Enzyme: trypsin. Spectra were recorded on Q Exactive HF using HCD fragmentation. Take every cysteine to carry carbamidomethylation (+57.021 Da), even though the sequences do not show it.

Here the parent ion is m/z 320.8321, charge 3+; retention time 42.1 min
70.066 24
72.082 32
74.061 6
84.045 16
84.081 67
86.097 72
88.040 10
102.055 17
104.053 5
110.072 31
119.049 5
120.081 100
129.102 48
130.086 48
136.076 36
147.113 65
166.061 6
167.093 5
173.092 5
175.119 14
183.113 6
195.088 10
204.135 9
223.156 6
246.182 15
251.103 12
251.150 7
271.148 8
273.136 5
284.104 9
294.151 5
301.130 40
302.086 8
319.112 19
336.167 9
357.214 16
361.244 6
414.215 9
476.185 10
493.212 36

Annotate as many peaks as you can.
y1 +K (147.11); y1^2+ (74.06); y2 +V (246.18); b2 +YH (301.13); b3 +I (414.22); y1-H2O (129.10); y1-NH3 (130.09); y3-H2O (357.21); a2 (273.14); int. HI-CO (223.16); int. HI (251.15); immonium V (72.08); immonium E-H2O (84.05); immonium K-NH3 (84.08); immonium L/I (86.10); immonium D (88.04); immonium E (102.06); immonium H (110.07); immonium Y (136.08)

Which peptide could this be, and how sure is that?
YHIGDEVK (95%)

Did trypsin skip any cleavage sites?
No missed sites.